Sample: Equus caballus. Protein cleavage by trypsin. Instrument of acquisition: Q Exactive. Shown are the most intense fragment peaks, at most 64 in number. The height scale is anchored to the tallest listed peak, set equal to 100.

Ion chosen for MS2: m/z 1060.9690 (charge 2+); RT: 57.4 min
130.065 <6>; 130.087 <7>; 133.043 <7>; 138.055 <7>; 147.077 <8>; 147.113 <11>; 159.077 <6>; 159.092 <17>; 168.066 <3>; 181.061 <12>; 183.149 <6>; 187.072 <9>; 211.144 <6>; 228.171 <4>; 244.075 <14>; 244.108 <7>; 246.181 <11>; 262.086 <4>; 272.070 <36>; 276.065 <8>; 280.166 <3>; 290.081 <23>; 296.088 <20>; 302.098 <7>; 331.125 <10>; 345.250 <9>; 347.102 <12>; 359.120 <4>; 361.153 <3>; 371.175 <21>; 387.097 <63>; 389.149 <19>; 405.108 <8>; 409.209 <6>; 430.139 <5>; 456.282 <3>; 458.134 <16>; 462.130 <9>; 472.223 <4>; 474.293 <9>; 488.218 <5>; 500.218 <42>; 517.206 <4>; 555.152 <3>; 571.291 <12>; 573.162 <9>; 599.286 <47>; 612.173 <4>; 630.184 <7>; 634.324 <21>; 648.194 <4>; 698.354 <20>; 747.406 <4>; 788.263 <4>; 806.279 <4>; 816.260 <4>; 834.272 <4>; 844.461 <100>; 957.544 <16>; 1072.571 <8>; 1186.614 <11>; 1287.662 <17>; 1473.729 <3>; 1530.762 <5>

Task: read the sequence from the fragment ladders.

The neutral mass is 2119.923 Da for the 2+ precursor at m/z 1060.9690.

y ions, from the C-terminus, starting at water plus a proton (19.018):
y1 147.113: +128.095 = K
y2 246.181: +99.068 = V
y3 345.250: +99.069 = V
y4 474.293: +129.043 = E
y5 634.324: +160.031 = C(+57.02)
y6 747.406: +113.082 = L/I
y7 844.461: +97.055 = P
y8 957.544: +113.083 = L/I
y9 1072.571: +115.027 = D
y10 1186.614: +114.043 = N
y11 1287.662: +101.048 = T
y12 1473.729: +186.067 = W
y13 1530.762: +57.033 = G
Interval from the last y ion to the full peptide (MH+): 590.17 = an open gap

Start at 1.007 (a proton) and follow the b series from the N-terminus:
b2 290.081: +289.074 = a gap (could be C(+57.02) + E, in either order)
b3 405.108: +115.027 = D
b 648.194: +243.086 = a gap (could be D + Q, or E + N, or G + W, in either order)
b 834.272: +186.078 = W

Joining the ladders at b 405.108 and y 1530.762: 186.07 = a gap (could be W, or A + D, or E + G, in either order)

That gives <289.074>D<186.07>GWTNDLPLC(+57.02)EVVK; these steps do not settle the rest. L = Leu or Ile.

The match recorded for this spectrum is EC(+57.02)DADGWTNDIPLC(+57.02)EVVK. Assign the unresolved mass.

289.074 Da is EC(+57.02), whose residues add up to 289.073.
186.07 Da is AD, whose residues add up to 186.064.
Total: 2119.919 Da calculated, 2119.923 Da from the precursor.

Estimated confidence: 99%
Explained peaks:
mz,ion
844.46,y7
387.10,b3-H2O
599.29,PLC(+57.02)EV internal
500.22,PLC(+57.02)E internal
272.07,b2-H2O
290.08,b2
371.18,PLC(+57.02) internal
634.32,y5
698.35,PLC(+57.02)EVV internal
389.15,C(+57.02)EV internal
1287.66,y11
159.09,immonium W
458.13,b4-H2O
957.54,y8
347.10,C(+57.02)DA internal
1186.61,y10
147.11,y1
246.18,y2
331.13,TND internal
187.07,DA internal
474.29,y4
573.16,b5-H2O
462.13,C(+57.02)DAD internal
345.25,y3
405.11,b3
276.07,C(+57.02)D internal
1072.57,y9
630.18,b6-H2O
133.04,immonium C(cam)
244.11,GW internal
302.10,DAD internal
130.09,y1-NH3
159.08,DA-CO internal
183.15,IP-CO internal
211.14,IP internal
1530.76,y13
488.22,C(+57.02)EVV internal
517.21,WTND internal
228.17,y2-H2O
806.28,a7
262.09,a2
816.26,b7-H2O
747.41,y6
834.27,b7
648.19,b6
359.12,DADG internal
1473.73,y12
456.28,y4-H2O